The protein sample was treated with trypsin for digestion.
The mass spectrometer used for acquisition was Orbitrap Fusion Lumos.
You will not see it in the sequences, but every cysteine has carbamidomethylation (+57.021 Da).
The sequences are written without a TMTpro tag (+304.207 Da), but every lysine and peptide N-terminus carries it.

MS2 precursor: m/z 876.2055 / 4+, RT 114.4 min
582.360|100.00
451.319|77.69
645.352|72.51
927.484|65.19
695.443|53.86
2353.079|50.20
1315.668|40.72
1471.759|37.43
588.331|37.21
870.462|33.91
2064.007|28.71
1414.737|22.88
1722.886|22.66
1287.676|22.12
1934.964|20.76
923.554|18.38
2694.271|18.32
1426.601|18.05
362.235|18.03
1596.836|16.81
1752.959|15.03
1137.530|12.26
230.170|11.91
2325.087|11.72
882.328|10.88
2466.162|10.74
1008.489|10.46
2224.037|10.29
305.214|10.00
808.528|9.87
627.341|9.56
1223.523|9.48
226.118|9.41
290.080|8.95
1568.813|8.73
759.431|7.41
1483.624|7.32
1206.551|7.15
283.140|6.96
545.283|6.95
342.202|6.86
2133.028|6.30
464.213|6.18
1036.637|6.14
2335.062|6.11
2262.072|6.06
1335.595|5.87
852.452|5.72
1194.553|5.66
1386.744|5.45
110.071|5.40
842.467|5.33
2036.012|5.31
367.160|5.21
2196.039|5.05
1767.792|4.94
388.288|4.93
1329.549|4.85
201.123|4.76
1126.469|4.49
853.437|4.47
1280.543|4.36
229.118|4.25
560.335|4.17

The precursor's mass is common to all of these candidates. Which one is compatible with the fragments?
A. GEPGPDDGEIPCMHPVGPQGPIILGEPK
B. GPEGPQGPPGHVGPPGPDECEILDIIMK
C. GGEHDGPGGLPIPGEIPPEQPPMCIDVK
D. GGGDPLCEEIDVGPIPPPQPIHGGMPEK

Best fit: B
Matched b and y ions by option: 4 for A, 22 for B, 2 for C and 2 for D.

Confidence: almost certain, 99%
Peaks accounted for:
y1	451.319
y2	582.360
y3	695.443
y4	808.528
y5	923.554
y6	1036.637
b1	362.235
b3	588.331
b4	645.352
b6	870.462
b7	927.484
b11	1315.668
b12	1414.737
b13	1471.759
b14	1568.813
b16	1722.886
b18	1934.964
b19	2064.007
b20	2224.037
b21	2353.079
b22	2466.162
b24	2694.271
b4-H2O	627.341
b6-H2O	852.452
b6-NH3	853.437
b21-H2O	2335.062
a3	560.335
a6	842.467
a11	1287.676
a12	1386.744
a19	2036.012
a20	2196.039
a21	2325.087
internal LD-CO	201.123
internal PQ	226.118
internal LD	229.118
internal GPQ	283.140
internal EC	290.080
internal ILD	342.202
internal PGPD	367.160
internal PPGPD	464.213
internal PPGHVG	545.283
imm(H)	110.071
whole tag	305.214